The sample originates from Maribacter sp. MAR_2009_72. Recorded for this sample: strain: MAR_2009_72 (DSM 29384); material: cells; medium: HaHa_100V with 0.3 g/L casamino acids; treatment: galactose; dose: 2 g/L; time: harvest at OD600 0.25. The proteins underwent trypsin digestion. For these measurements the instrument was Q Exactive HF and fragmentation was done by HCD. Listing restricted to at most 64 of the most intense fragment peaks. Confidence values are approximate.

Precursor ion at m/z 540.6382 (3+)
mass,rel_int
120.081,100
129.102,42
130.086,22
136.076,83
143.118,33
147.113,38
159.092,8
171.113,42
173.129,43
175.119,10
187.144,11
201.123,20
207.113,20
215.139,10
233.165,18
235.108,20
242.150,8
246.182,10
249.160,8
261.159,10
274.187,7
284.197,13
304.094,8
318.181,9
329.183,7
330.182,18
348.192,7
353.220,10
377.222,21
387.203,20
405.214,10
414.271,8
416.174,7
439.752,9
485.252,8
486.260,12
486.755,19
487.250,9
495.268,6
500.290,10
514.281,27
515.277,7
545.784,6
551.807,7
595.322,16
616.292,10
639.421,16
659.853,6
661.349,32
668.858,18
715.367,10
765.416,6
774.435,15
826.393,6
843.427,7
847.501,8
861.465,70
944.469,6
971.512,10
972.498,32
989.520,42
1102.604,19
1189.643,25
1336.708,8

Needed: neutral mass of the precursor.
M = (m/z − 1.00728) × 3 = 1618.893 Da.

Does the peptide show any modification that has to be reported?
No reportable modification.

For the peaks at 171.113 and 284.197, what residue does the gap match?
A gap of 113.084 fits leucine or isoleucine (L/I), residue mass 113.084.

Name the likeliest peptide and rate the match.
IGIFSIQSLFHMVK
Reliability: 99%
Lower-ranked matches: nothing close

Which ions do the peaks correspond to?
imm F = 120.081 | y7 = 861.465 | internal SI-28 = 173.129 | y1-18 = 129.102 | b2 = 171.113 | y8 = 989.520 | y1 = 147.113 | a2 = 143.118 | y5 = 661.349 | y8-17 = 972.498 | y4 = 514.281 | y10 = 1189.643 | y1-17 = 130.086 | y3 = 377.222 | internal FS = 235.108 | internal SI = 201.123 | internal FS-28 = 207.113 | y8-17^2+ = 486.755 | y9 = 1102.604 | internal IF-28 = 233.165 | internal IFS-18 = 330.182 | y11^2+ = 668.858 | y10^2+ = 595.322 | y6 = 774.435 | b3 = 284.197 | y8-18^2+ = 486.260 | b5-18 = 500.290 | y2 = 246.182 | y8-18 = 971.512 | internal GIFS = 405.214 | internal IF = 261.159 | internal GIF = 318.181 | internal SLFH = 485.252 | internal IQ = 242.150 | y11 = 1336.708 | internal FHM = 416.174 | internal SIQ = 329.183 | internal IFS = 348.192 | y9^2+ = 551.807 | y11-18^2+ = 659.853 | y8^2+ = 495.268

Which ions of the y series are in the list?
y1, y2, y3, y4, y5, y6, y7, y8, y9, y10 and y11.

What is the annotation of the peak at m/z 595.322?
The peak at m/z 595.322 is y10^2+: the last 10 residues (SIQSLFHMVK), charge 2+.

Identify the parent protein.
3-hydroxyacyl-CoA dehydrogenase (SAMN05192545_1032, A0ABY0U8C1, Maribacter dokdonensis), residues 213 to 226 (not unique: other genes encoding it, 1).

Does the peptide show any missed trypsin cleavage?
None present.